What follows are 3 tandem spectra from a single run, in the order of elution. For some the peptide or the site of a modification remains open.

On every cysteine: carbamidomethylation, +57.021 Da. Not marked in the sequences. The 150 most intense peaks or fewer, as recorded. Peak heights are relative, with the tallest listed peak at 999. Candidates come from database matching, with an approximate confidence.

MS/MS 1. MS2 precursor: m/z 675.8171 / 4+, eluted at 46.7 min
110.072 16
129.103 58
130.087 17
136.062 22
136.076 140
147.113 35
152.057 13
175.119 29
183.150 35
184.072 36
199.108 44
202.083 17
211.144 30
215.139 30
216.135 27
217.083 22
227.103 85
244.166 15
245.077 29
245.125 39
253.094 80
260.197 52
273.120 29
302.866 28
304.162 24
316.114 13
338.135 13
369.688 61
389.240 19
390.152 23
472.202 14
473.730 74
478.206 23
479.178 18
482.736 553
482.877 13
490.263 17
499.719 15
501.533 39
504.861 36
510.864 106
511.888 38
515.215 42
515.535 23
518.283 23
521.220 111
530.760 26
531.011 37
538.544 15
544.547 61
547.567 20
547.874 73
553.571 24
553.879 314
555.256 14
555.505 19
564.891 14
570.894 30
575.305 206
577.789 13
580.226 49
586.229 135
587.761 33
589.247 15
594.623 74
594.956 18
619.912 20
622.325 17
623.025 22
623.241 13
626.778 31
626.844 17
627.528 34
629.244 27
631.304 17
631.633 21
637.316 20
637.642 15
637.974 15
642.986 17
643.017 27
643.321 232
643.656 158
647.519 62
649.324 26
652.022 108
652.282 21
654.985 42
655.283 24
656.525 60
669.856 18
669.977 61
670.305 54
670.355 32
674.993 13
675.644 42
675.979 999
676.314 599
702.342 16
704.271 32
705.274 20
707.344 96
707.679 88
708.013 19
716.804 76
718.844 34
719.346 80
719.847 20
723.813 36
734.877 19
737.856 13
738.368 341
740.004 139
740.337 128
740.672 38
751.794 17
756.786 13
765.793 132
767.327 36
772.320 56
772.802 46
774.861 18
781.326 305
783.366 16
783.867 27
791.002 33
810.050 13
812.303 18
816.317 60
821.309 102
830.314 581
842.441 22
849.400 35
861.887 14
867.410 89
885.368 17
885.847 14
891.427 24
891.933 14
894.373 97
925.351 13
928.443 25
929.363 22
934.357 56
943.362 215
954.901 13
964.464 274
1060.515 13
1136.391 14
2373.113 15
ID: RDHHSTHYRASEEEPEYGEEIK picked at isotope +1 (0.90)
Matched intensity: 21%; Backbone bonds with an ion: 9 of 21; Neutral mass: 2699.239 Da (M+1 peak)
Ions assigned:
482.736  y8^2
738.368  y6
964.464  y8
575.305  y5
136.076  imm Y
867.410  y7
473.730  y8-H2O^2
369.688  y6^2
129.103  y1-H2O
260.197  y2
849.400  y7-H2O
147.113  y1
390.152  int. DHH
518.283  y4
705.274  int. PEYGEE
389.240  y3
479.178  int. EYGE
631.304  b10^2
130.087  y1-NH3
110.072  imm H
316.114  int. GEE

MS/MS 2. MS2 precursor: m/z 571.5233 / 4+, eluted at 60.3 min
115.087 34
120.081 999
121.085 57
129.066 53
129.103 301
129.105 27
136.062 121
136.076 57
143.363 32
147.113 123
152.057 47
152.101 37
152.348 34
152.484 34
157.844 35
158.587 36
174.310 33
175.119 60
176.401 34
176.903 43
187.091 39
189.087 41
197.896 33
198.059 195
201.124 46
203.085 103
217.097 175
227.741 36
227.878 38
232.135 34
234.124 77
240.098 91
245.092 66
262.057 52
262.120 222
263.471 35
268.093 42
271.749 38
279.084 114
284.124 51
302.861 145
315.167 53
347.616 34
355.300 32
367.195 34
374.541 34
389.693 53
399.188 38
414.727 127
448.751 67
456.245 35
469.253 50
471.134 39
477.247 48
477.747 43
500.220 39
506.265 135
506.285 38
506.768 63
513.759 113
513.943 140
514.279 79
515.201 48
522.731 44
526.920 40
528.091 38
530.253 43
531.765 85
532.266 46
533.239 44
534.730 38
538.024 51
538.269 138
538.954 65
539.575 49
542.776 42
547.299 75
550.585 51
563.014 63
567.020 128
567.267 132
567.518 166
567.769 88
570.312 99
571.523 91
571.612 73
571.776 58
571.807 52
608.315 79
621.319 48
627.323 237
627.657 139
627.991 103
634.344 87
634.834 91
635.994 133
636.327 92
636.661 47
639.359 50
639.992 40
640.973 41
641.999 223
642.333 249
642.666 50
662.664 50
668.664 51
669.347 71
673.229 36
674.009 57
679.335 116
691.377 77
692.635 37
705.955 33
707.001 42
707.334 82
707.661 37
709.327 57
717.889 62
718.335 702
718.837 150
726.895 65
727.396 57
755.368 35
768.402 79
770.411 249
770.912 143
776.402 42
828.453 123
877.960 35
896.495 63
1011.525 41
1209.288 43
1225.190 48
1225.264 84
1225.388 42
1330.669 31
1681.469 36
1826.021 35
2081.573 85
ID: FNT[+79.9663]SDVSAIEKN[+0.9840]KEGLHNAK (0.90)
Matched intensity: 35%; Backbone bonds with an ion: 11 of 19; Neutral mass: 2282.064 Da
Ions assigned:
120.081  imm F
129.103  y1-H2O
770.411  y14^2
262.120  b2
567.518  precursor-NH3^4 iso1
770.912  y14^2 iso1
513.943  y14^3
506.265  y9^2
567.267  precursor-NH3^4
567.020  precursor-H2O^4
147.113  y1
634.834  y11^2
571.523  precursor^4
567.769  precursor-NH3^4 iso2
514.279  y14^3 iso1
768.402  y7
691.377  y12^2
234.124  a2
448.751  y8^2
245.092  b2-NH3
726.895  y13^2
506.768  y9^2 iso1
896.495  y8
717.889  y13-H2O^2
571.776  precursor^4 iso1
121.085  imm F iso1
727.396  y13^2 iso1
315.167  y3-NH3
639.359  y6
469.253  y4
201.124  y2-NH3
1011.525  y9

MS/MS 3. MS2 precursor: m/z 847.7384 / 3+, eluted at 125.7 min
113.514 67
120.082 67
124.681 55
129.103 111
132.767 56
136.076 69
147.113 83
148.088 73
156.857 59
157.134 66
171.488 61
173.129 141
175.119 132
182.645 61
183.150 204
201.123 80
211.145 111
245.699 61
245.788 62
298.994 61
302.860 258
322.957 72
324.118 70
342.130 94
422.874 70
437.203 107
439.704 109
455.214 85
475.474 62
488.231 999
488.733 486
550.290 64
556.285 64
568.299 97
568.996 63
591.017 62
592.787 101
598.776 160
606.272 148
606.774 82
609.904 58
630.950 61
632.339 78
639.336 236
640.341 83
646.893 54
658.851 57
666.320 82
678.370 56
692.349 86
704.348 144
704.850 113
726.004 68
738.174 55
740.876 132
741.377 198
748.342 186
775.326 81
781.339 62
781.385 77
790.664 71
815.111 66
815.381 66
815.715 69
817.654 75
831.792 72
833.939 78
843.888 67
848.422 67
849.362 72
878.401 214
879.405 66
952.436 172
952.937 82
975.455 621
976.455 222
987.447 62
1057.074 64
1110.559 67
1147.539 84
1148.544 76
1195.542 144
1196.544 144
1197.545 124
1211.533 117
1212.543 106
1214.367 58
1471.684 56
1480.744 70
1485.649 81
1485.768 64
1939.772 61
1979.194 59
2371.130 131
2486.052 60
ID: EDPILAPS[+79.9663]GTPPPTIPPDETFGGR (0.45); else EDPILAPSGT[+79.9663]PPPTIPPDETFGGR (0.45)
The doubt is over which residue is modified.
Neutral mass: 2540.193 Da
Ions assigned (first sequence):
488.231  y9^2
975.455  y9
488.733  y9^2 iso1
639.336  b6
976.455  y9 iso1
878.401  y8
741.377  y14^2 iso1
740.876  y14^2
175.119  y1
439.704  y8^2
437.203  b4-H2O
568.299  b5
342.130  b3
692.349  y13^2
455.214  b4
640.341  b6 iso1
666.320  y6
1480.744  y14
324.118  b3-H2O
120.082  imm F
879.405  y8 iso1
550.290  b5-H2O
987.447  y19^2

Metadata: Source species: Homo sapiens. Conditions of this sample: material: brain tissue, entorhinal cortex; clinical group: Alzheimer's disease (Braak stage III-IV); extract: Fe(III)-IMAC phosphopeptide enrichment. Digestion of the proteins employed trypsin. Spectra were acquired by HCD fragmentation; the instrument was Q Exactive HF.